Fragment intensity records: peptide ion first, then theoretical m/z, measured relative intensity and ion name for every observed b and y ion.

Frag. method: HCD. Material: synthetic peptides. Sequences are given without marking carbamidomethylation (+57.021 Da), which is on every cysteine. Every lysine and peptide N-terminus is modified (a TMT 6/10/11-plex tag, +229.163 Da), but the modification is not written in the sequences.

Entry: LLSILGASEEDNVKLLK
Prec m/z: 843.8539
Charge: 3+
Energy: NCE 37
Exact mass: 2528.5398
# mass  I  annotation
343.254  86  b(1)+
376.276  62  y(1)+
456.338  58  b(2)+
480.355  20  y(4)++
489.360  32  y(2)+
529.889  14  y(5)++
543.370  64  b(3)+
586.910  100  y(6)++
602.444  32  y(3)+
644.424  17  y(7)++
656.454  54  b(4)+
708.945  16  y(8)++
769.539  44  b(5)+
773.466  5  y(9)++
816.982  14  y(10)++
826.560  23  b(6)+
852.501  12  y(11)++
881.012  42  y(12)++
897.597  17  b(7)+
937.554  33  y(13)++
959.702  18  y(4)+
964.559  15  b(14)++
984.629  5  b(8)+
994.096  10  y(14)++
1021.101  11  b(15)++
1037.612  22  y(15)++
1058.770  3  y(5)+
1077.643  7  b(16)++
1094.154  16  y(16)++
1113.672  6  b(9)+
1172.813  6  y(6)+
1287.840  3  y(7)+
1357.741  12  b(11)+
1416.883  2  y(8)+
1471.784  2  b(12)+
1570.853  2  b(13)+
1632.957  2  y(10)+

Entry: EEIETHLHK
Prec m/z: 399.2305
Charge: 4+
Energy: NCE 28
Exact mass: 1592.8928
# mass  I  annotation
255.164  2  y(4)+++
257.171  3  y(2)++
288.847  5  y(5)+++
313.713  7  y(3)++
359.213  21  b(1)+
369.556  2  y(7)+++
376.276  18  y(1)+
382.242  18  y(4)++
432.766  43  y(5)++
488.255  100  b(2)+
497.288  61  y(6)++
513.335  33  y(2)+
541.290  1  b(7)++
553.830  7  y(7)++
601.339  18  b(3)+
626.419  12  y(3)+
730.382  2  b(4)+

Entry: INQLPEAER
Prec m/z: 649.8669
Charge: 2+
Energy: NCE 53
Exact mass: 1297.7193
# mass  I  annotation
175.119  100  y(1)+
304.162  7  y(2)+
343.254  57  b(1)+
375.199  32  y(3)+
457.297  78  b(2)+
504.241  3  y(4)+
585.356  60  b(3)+
601.294  17  y(5)+
698.440  10  b(4)+
714.378  3  y(6)+
956.480  2  y(8)+

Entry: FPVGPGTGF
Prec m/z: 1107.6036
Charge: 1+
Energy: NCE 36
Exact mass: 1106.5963
# mass  I  annotation
166.086  2  y(1)+
223.108  3  y(2)+
324.155  5  y(3)+
377.239  100  b(1)+
381.177  1  y(4)+
474.291  36  b(2)+
478.230  32  y(5)+
535.251  30  y(6)+
573.360  36  b(3)+
630.381  25  b(4)+
634.320  2  y(7)+
731.372  16  y(8)+
784.456  5  b(6)+
885.503  3  b(7)+
942.525  2  b(8)+

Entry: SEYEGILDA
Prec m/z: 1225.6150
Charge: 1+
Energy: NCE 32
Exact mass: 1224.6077
# mass  I  annotation
317.202  17  b(1)+
446.245  52  b(2)+
609.308  39  b(3)+
738.351  65  b(4)+
795.372  100  b(5)+
908.456  82  b(6)+
1021.540  31  b(7)+
1136.567  61  b(8)+

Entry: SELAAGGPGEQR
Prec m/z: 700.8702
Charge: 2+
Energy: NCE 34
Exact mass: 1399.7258
# mass  I  annotation
175.119  40  y(1)+
303.178  100  y(2)+
317.202  25  b(1)+
432.220  1  y(3)+
446.245  55  b(2)+
489.242  1  y(4)+
559.329  37  b(3)+
586.294  10  y(5)+
630.366  42  b(4)+
643.316  11  y(6)+
758.425  24  b(6)+
771.374  24  y(8)+
815.446  36  b(7)+
842.411  24  y(9)+
955.496  19  y(10)+
969.520  6  b(9)+
1084.538  10  y(11)+
1098.563  25  b(10)+
1226.621  8  b(11)+

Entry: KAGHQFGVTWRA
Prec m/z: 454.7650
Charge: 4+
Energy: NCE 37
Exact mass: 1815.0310
# mass  I  annotation
246.156  5  y(2)+
284.853  9  b(4)+++
294.218  8  b(1)++
327.540  16  b(5)+++
329.736  10  b(2)++
345.190  3  y(6)++
358.247  63  b(3)++
395.570  3  b(7)+++
426.776  100  b(4)++
432.235  11  y(3)+
490.806  25  b(5)++
533.283  35  y(4)+
564.340  4  b(6)++
587.428  3  b(1)+
592.851  5  b(7)++
632.352  10  y(5)+
689.373  44  y(6)+
715.487  5  b(3)+
836.441  18  y(7)+
964.500  2  y(8)+

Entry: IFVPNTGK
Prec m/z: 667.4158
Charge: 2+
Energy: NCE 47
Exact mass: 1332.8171
# mass  I  annotation
343.254  100  b(1)+
376.276  12  y(1)+
433.297  15  y(2)+
490.323  59  b(2)+
534.345  11  y(3)+
589.391  8  b(3)+
648.388  6  y(4)+
745.441  24  y(5)+
844.509  1  y(6)+

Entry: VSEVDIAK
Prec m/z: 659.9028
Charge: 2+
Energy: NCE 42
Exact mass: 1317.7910
# mass  I  annotation
329.239  54  b(1)+
376.276  84  y(1)+
416.271  21  b(2)+
447.313  46  y(2)+
545.313  55  b(3)+
560.397  53  y(3)+
644.382  19  b(4)+
675.424  21  y(4)+
759.409  100  b(5)+
774.492  14  y(5)+
872.493  18  b(6)+
903.535  5  y(6)+
943.530  9  b(7)+
990.567  19  y(7)+

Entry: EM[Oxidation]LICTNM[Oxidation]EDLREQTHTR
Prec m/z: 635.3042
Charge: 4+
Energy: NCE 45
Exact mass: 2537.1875
# mass  I  annotation
175.119  33  y(1)+
276.167  8  y(2)+
359.213  66  b(1)+
413.226  8  y(3)+
464.241  3  y(7)++
506.248  100  b(2)+
514.273  7  y(4)+
520.783  47  y(8)++
578.297  6  y(9)++
619.332  55  b(3)+
642.332  9  y(5)+
642.818  4  y(10)++
727.335  1  y(17)+++
732.416  10  b(4)+
771.374  13  y(6)+
773.357  1  y(12)++
892.447  2  b(5)+